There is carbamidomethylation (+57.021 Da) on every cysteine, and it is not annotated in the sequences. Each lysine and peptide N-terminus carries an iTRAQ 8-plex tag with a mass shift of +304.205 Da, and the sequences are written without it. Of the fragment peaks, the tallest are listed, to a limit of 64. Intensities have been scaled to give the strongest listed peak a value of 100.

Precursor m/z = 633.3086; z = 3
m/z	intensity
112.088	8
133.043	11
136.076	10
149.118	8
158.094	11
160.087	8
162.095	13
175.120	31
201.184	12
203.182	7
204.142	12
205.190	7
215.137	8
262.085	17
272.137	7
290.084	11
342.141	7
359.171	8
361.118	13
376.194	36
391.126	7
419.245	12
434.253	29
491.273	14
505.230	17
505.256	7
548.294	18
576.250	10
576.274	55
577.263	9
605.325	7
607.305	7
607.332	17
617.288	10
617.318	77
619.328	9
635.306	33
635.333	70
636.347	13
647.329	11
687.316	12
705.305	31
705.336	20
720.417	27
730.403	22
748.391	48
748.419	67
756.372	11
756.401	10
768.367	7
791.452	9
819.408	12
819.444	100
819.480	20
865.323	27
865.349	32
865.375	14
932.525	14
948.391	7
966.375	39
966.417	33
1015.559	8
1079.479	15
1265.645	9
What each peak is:
immonium C(cam): 133.043
y1-NH3: 158.094
y1: 175.120
int(LT): 215.137
int(TC): 262.085
y2-NH3: 272.137
y3-NH3: 359.171
int(CEA): 361.118
y3: 376.194
int(TCE): 391.126
b1: 434.253
b2: 491.273
y4: 505.230
b3: 548.294
y5: 576.274
a4: 607.332
b4-H2O: 617.318
b4: 635.333
y6-H2O: 687.316
y6: 705.305
a5: 720.417
b5-H2O: 730.403
b5: 748.419
a6: 791.452
b6: 819.444
y7: 865.349
b7: 932.525
y8-H2O: 948.391
y8: 966.375
b8-H2O: 1015.559
y9: 1079.479
Ranked matches:
  EGGSLALTCEAESNR | very strong
PTMs: only the fixed ones | Elemental formula: C69[13C]7H128N23[15N]O30S | Monoisotopic mass: 1896.9154 Da | Mass error: -6.0 ppm | Explained intensity: 65% | Backbone bonds with an ion: 13 of 14 | From protein: Melanoma cell adhesion molecule (MCAM, A0ABI7YS27) | Protein's organism: Felis catus | Observed mass: 1896.904 Da

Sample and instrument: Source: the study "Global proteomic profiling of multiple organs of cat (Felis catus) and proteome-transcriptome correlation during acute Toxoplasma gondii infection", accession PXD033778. Derived from Felis catus. Recorded for this sample: time: 7 days post-infection. Peptides were generated by digestion with trypsin. Measurements were performed with TripleTOF 5600 as the instrument.